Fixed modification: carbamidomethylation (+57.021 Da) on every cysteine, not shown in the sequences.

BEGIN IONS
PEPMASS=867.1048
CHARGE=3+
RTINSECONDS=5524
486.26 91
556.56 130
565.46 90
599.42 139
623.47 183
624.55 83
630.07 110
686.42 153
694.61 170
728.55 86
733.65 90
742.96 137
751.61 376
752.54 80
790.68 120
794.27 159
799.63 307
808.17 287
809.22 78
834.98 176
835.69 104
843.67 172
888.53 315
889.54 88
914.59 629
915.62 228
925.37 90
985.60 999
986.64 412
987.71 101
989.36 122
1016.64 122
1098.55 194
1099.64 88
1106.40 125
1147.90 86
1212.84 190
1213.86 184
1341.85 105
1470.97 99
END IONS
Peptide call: AREELSSDKLEENIAYQYATIR, probability 99%
Mods: none
Formula: C112H179N31O40
Calculated monoisotopic mass: 2598.2926 Da
Precursor mass error: +0.0 ppm
Intensity explained: 72%
Protein's organism: Staphylococcus aureus
Order not fixed by the main ion series: A1-E4, S7-D8, N13-I14, Y18-A19, T20-R22
Assigned peaks: 623.47 y5, 914.59 y7 +YQ, 985.60 y8 +A, 1212.84 y10 +NI, 1341.85 y11 +E, 1470.97 y12 +E, 486.26 b4, 599.42 b5 +L, 686.42 b6 +S, 888.53 b8 +SD, 1016.64 b9 +K, 630.07 b11^2+ +LE, 694.61 b12^2+ +E, 808.17 b14^2+ +NI, 925.37 b16^2+ +AY, 989.36 b17^2+ +Q, 1106.40 b19^2+ +YA, 1147.90 b20-18^2+, 751.61 y6 or b13^2+, 843.67 b15^2+ or y21^3+, 624.55 y5 13C, 889.54 b8 13C, 915.62 y7 13C, 986.64 y8 13C

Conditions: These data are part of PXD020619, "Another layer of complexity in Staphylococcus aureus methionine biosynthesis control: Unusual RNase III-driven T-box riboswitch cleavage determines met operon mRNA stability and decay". The biological source of the sample is Staphylococcus aureus subsp. aureus str. Newman. Proteins were cut into peptides with trypsin. For these spectra the fragmentation method was CID. Low-resolution MS/MS; allow 0.5 m/z on fragment masses.